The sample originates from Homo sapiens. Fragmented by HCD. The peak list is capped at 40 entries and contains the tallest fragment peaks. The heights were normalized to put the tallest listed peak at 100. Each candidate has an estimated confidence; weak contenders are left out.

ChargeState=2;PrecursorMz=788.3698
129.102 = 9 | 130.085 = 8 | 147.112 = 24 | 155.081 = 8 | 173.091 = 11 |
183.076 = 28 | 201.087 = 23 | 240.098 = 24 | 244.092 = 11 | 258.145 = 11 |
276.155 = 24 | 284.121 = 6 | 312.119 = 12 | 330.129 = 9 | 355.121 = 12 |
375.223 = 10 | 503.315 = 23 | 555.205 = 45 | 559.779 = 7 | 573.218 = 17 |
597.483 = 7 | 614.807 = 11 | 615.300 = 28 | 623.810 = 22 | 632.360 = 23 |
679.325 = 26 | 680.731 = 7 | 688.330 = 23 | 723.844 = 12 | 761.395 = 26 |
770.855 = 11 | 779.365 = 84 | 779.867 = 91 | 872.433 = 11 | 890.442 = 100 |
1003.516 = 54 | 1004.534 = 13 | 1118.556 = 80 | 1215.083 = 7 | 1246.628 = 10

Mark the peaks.
y1 147.11 | y2 276.16 | y3 375.22 | y4 503.32 | y5 632.36 | y6 761.40 | y7 890.44 | y8 1003.52 | y9 1118.56 | y9++ 559.78 | y10 1246.63 | y10++ 623.81 | y11++ 688.33 | y12++ 723.84 | b2 201.09 | b3 330.13 | b5 573.22 | y1-H2O 129.10 | y1-NH3 130.09 | y2-H2O 258.15 | y7-H2O 872.43 | y10-H2O++ 614.81 | y10-NH3++ 615.30 | y11-H2O++ 679.33 | b2-H2O 183.08 | b3-H2O 312.12 | b5-H2O 555.21 | a2 173.09 | p-H2O++ 779.37 | p-NH3++ 779.87 | internal-QD 244.09

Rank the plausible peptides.
EAEQDIEEEKVEK [99%]

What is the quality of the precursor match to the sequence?
The theoretical value, m/z 788.3729, yields a relative error of -3.9 ppm.

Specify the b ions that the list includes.
b2, b3 and b5.

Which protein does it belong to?
RELT-like protein 1 (RELL1, Q8IUW5), residues 91 to 103.